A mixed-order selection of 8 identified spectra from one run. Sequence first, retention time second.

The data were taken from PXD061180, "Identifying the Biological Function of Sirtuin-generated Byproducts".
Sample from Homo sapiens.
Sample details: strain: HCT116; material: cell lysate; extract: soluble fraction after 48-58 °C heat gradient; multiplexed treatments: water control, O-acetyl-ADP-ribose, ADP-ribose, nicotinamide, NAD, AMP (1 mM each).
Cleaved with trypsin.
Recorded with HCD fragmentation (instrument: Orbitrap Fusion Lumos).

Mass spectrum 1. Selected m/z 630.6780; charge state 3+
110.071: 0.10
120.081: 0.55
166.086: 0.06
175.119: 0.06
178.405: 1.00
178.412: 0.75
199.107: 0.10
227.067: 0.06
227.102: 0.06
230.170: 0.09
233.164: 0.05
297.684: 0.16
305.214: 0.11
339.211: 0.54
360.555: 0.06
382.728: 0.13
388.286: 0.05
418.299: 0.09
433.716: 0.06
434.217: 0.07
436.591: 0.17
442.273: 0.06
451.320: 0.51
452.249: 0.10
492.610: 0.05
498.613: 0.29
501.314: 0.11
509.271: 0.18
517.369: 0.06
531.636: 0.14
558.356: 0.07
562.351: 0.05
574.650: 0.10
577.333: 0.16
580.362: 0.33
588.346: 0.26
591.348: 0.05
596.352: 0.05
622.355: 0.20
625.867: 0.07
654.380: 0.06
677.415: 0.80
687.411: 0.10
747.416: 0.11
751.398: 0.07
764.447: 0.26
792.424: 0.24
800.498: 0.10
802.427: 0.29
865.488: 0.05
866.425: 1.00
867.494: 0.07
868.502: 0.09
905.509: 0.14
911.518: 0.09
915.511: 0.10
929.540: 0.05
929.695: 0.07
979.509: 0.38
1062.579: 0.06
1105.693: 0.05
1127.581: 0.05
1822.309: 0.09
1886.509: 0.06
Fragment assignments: [(451.320, "y1"), (580.362, "y2"), (677.415, "y3"), (339.211, "y3 2+"), (764.447, "y4"), (382.728, "y4 2+"), (911.518, "y5"), (452.249, "b1"), (509.271, "b2"), (622.355, "b3"), (751.398, "b4"), (866.425, "b5"), (979.509, "b6"), (562.351, "y2-H2O"), (747.416, "y4-NH3"), (558.356, "b3-CH4SO"), (802.427, "b5-CH4SO"), (915.511, "b6-CH4SO"), (1062.579, "b7-CH4SO"), (199.107, "internal-PE-CO"), (227.102, "internal-PE"), (120.081, "imm(F)"), (305.214, "cleaved tag")]
Peptide call: (+304.21)-M(+15.99)GLEDLFSPEK(+304.21)
Confidence: firm, 99%
Recorded at 71.5 min

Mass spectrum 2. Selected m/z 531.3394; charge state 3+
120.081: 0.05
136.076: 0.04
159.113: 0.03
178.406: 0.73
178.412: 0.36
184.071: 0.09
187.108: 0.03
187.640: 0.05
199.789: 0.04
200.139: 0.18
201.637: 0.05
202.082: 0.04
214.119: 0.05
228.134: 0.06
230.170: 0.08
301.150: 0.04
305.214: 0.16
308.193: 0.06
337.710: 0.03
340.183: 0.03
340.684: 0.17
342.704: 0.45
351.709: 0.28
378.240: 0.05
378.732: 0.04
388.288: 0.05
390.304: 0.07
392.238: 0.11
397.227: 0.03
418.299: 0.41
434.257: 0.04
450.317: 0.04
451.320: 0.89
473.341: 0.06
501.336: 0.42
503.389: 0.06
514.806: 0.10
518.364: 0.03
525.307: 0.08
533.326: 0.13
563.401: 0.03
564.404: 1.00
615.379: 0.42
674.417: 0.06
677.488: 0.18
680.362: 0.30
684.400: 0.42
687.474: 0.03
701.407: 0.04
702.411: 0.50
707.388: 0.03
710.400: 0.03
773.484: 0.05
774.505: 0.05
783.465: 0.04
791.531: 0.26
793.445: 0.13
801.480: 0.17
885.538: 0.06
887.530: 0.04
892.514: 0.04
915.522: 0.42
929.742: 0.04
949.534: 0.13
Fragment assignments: [(451.320, "y1"), (564.404, "y2"), (677.488, "y3"), (791.531, "y4"), (501.336, "b2"), (615.379, "b3"), (702.411, "b4"), (801.480, "b5"), (915.522, "b6"), (774.505, "y4-NH3"), (684.400, "b4-H2O"), (783.465, "b5-H2O"), (473.341, "a2"), (674.417, "a4"), (773.484, "a5"), (887.530, "a6"), (159.113, "internal-SV-CO"), (184.071, "internal-NS-H2O"), (187.108, "internal-SV"), (200.139, "internal-NI-CO"), (202.082, "internal-NS"), (214.119, "internal-VN"), (228.134, "internal-NI"), (301.150, "internal-VNS"), (305.214, "cleaved tag")]
Peptide call: (+304.21)-PVNSVNILK(+304.21)
Confidence: firm, 99%
Recorded at 52.2 min

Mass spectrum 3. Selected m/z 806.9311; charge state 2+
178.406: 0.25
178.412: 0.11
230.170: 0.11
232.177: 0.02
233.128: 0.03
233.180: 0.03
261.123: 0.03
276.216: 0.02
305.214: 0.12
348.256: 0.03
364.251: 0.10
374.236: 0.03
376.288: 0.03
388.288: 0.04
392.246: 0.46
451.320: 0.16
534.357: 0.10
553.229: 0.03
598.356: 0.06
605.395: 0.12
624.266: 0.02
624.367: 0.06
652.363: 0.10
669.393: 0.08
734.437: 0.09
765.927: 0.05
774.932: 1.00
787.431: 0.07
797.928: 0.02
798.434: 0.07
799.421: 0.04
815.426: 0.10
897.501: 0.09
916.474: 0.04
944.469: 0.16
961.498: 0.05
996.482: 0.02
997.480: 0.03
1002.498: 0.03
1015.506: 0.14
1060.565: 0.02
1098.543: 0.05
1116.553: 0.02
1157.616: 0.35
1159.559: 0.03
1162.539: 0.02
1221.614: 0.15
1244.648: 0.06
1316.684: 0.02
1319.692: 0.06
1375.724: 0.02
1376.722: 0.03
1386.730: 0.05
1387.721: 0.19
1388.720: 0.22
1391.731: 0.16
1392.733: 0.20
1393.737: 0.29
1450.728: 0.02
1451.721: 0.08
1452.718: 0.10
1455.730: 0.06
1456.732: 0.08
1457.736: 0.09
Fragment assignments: [(451.320, "y1"), (598.356, "y2"), (669.393, "y3"), (798.434, "y4"), (961.498, "y5"), (1221.614, "y7"), (392.246, "b1"), (652.363, "b3"), (815.426, "b4"), (944.469, "b5"), (1015.506, "b6"), (1162.539, "b7"), (534.357, "y2-CH4SO"), (605.395, "y3-CH4SO"), (734.437, "y4-CH4SO"), (897.501, "y5-CH4SO"), (1060.565, "y6-CH4SO"), (1157.616, "y7-CH4SO"), (1098.543, "b7-CH4SO"), (364.251, "a1"), (624.367, "a3"), (787.431, "a4"), (916.474, "a5"), (774.932, "p-CH4SO 2+"), (797.928, "p-H2O 2+"), (553.229, "internal-PYYE"), (624.266, "internal-PYYEA"), (305.214, "cleaved tag")]
Peptide call: (+304.21)-SPYYEAM(+15.99)K(+304.21)
Confidence: firm, 99%
Recorded at 14.6 min

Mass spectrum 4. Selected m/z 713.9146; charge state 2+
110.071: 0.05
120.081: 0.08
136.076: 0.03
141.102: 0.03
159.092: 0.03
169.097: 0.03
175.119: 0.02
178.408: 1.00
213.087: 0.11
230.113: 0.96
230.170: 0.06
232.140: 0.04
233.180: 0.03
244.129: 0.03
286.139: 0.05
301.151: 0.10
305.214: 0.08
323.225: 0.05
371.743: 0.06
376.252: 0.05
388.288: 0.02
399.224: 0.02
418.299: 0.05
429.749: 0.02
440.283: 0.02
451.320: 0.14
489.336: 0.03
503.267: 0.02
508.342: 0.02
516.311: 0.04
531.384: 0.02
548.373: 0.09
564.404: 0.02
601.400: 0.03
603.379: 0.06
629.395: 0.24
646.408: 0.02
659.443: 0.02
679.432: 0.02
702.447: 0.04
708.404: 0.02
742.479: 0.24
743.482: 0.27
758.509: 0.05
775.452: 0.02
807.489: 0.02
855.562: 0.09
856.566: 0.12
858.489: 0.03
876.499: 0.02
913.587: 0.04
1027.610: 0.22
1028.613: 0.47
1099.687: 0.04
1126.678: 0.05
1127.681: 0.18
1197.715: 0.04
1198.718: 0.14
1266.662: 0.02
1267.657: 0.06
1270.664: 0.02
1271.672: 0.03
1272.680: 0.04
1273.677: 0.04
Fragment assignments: [(230.113, "y2"), (301.151, "y3"), (516.311, "b3"), (629.395, "b4"), (742.479, "b5"), (855.562, "b6"), (1027.610, "b8"), (1126.678, "b9"), (1197.715, "b10"), (213.087, "y2-NH3"), (601.400, "a4"), (286.139, "internal-LGD"), (399.224, "internal-LLGD"), (305.214, "cleaved tag")]
Peptide call: (+304.21)-PGGLLLGDVAPN
Confidence: firm, 99%
Recorded at 76.8 min

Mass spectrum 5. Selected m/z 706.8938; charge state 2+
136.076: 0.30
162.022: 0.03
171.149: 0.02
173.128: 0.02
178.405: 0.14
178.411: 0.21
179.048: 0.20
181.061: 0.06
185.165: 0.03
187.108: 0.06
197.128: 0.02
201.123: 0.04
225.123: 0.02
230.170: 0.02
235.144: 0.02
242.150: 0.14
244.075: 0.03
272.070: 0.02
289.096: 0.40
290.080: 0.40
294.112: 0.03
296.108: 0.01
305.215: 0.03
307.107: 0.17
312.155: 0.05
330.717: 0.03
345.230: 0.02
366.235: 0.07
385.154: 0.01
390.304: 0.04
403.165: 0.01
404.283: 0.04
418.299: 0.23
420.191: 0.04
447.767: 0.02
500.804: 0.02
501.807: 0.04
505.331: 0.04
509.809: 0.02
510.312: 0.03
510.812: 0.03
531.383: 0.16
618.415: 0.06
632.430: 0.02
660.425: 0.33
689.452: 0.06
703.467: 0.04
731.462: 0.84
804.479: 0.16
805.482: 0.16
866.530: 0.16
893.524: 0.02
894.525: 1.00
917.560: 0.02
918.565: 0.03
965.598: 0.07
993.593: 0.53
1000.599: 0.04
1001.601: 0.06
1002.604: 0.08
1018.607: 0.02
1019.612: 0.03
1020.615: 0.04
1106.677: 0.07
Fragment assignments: [(179.048, "y1"), (307.107, "y2"), (420.191, "y3"), (418.299, "b1"), (531.383, "b2"), (660.425, "b3"), (731.462, "b4"), (894.525, "b5"), (993.593, "b6"), (1106.677, "b7"), (289.096, "y2-H2O"), (290.080, "y2-NH3"), (403.165, "y3-NH3"), (390.304, "a1"), (632.430, "a3"), (703.467, "a4"), (866.530, "a5"), (965.598, "a6"), (242.150, "internal-IQ"), (136.076, "imm(Y)"), (305.215, "cleaved tag")]
Peptide call: (+304.21)-LIEAYVIQC(+57.02)
Confidence: firm, 99%
Recorded at 75.6 min

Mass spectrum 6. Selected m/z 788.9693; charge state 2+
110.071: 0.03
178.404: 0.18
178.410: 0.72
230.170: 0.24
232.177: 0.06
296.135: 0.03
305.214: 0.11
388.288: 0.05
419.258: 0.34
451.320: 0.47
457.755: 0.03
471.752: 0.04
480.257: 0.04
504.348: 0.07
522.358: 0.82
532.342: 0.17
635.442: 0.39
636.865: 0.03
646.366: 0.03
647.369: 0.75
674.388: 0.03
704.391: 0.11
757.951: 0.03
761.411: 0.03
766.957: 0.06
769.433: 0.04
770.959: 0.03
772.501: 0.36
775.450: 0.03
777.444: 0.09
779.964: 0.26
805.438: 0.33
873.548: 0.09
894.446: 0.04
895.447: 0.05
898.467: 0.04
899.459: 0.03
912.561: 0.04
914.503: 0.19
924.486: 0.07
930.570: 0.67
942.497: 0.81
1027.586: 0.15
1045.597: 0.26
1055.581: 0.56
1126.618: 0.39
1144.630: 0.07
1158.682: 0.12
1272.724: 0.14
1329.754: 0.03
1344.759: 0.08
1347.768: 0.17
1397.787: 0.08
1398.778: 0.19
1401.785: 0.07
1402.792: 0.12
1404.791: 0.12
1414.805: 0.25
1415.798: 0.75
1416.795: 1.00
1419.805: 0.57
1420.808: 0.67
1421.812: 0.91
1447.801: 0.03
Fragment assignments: [(451.320, "y1"), (522.358, "y2"), (635.442, "y3"), (772.501, "y4"), (873.548, "y5"), (930.570, "y6"), (1045.597, "y7"), (1158.682, "y8"), (419.258, "b1"), (532.342, "b2"), (647.369, "b3"), (704.391, "b4"), (805.438, "b5"), (942.497, "b6"), (471.752, "b6 2+"), (1055.581, "b7"), (1126.618, "b8"), (912.561, "y6-H2O"), (1027.586, "y7-H2O"), (924.486, "b6-H2O"), (504.348, "a2"), (777.444, "a5"), (914.503, "a6"), (779.964, "p-H2O 2+"), (296.135, "internal-GTH"), (110.071, "imm(H)"), (305.214, "cleaved tag")]
Peptide call: (+304.21)-NIDGTHIAK(+304.21)
Confidence: firm, 99%
Recorded at 14.6 min

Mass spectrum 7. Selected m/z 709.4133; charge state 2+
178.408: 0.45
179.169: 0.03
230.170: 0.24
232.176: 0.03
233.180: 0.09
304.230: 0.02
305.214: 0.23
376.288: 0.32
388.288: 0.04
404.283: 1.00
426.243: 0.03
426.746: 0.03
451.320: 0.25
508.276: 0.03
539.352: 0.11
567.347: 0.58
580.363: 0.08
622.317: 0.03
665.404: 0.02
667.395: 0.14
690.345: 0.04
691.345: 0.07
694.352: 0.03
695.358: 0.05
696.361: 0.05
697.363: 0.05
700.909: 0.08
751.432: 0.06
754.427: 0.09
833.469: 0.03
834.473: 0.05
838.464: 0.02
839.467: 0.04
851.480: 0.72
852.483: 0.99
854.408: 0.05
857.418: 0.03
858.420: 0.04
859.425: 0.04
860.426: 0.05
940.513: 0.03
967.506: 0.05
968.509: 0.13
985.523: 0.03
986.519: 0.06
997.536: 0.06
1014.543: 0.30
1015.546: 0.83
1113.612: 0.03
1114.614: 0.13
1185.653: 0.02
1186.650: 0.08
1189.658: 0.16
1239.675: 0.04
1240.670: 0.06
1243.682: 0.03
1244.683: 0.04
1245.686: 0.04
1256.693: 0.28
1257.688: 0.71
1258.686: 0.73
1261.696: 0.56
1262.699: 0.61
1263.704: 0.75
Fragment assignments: [(451.320, "y1"), (580.363, "y2"), (667.395, "y3"), (754.427, "y4"), (851.480, "y5"), (426.243, "y5 2+"), (1014.543, "y6"), (404.283, "b1"), (567.347, "b2"), (751.432, "b4"), (838.464, "b5"), (967.506, "b6"), (833.469, "y5-H2O"), (376.288, "a1"), (539.352, "a2"), (305.214, "cleaved tag"), (426.746, "y5 2+ M+1")]
Peptide call: (+304.21)-VYPSSEK(+304.21)
Confidence: firm, 99%
Recorded at 14.2 min

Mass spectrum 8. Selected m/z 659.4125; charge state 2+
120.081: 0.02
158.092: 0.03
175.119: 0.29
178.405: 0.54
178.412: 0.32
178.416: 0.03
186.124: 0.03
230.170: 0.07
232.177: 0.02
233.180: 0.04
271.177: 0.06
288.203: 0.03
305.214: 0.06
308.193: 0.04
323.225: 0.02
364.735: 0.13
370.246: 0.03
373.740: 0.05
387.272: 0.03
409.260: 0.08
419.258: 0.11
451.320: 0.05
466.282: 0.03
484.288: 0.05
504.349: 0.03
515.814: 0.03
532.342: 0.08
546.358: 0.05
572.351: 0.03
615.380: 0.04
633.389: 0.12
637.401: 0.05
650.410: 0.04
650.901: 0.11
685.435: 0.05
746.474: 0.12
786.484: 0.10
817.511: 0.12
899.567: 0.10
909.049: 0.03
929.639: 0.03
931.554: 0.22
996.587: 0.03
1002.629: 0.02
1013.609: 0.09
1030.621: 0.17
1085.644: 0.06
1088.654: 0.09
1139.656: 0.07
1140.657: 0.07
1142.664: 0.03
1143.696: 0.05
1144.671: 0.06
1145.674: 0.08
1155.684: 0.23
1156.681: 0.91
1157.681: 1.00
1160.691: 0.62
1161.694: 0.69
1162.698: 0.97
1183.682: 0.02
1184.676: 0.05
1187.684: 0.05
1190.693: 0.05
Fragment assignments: [(175.119, "y1"), (288.203, "y2"), (387.272, "y3"), (572.351, "y5"), (685.435, "y6"), (786.484, "y7"), (899.567, "y8"), (419.258, "b1"), (532.342, "b2"), (633.389, "b3"), (746.474, "b4"), (817.511, "b5"), (931.554, "b6"), (1030.621, "b7"), (1143.696, "b8"), (158.092, "y1-NH3"), (271.177, "y2-NH3"), (370.246, "y3-NH3"), (484.288, "y4-NH3"), (615.380, "b3-H2O"), (504.349, "a2"), (1002.629, "a7"), (650.410, "p-H2O 2+"), (650.901, "p-NH3 2+"), (305.214, "cleaved tag")]
Peptide call: (+304.21)-NITLANVIR
Confidence: firm, 99%
Recorded at 53.3 min